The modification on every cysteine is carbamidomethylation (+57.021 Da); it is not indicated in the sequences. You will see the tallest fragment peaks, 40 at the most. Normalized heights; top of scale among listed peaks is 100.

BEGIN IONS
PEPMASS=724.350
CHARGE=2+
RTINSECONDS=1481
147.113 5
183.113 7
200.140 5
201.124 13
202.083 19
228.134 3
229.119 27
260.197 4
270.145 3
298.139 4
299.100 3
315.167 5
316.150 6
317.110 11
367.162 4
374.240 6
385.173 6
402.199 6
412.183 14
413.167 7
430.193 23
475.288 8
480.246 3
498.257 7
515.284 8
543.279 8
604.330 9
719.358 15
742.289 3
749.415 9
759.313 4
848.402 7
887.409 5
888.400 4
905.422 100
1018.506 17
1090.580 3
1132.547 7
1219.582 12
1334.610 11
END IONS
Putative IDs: {"IDSNIGEDETNLK": 0.99}
PTMs: none | Formula: C59H98N16O26 | Explained intensity: 88% | Bonds covered: 12 of 12 | Source protein: DUF945 family protein (GPY51_03915, A0A6L9JGS7) | Order taken from the database: none
Matched peaks: [(147.113, "y1"), (260.197, "y2"), (374.240, "y3"), (475.288, "y4"), (604.330, "y5"), (719.358, "y6"), (848.402, "y7"), (905.422, "y8"), (1018.506, "y9"), (1132.547, "y10"), (1219.582, "y11"), (1334.610, "y12"), (229.119, "b2"), (316.150, "b3"), (430.193, "b4"), (543.279, "b5"), (887.409, "y8-H2O"), (888.400, "y8-NH3"), (298.139, "b3-H2O"), (412.183, "b4-H2O"), (413.167, "b4-NH3"), (201.124, "a2"), (402.199, "a4"), (515.284, "a5"), (200.140, "int NI-CO"), (202.083, "int SN"), (228.134, "int NI"), (299.100, "int DSN-H2O"), (315.167, "int SNI"), (317.110, "int DSN")]

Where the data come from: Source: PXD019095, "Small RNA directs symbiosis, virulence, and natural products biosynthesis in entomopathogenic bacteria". The material is from Photorhabdus laumondii. The proteins underwent trypsin digestion. Spectrometer: Q Exactive.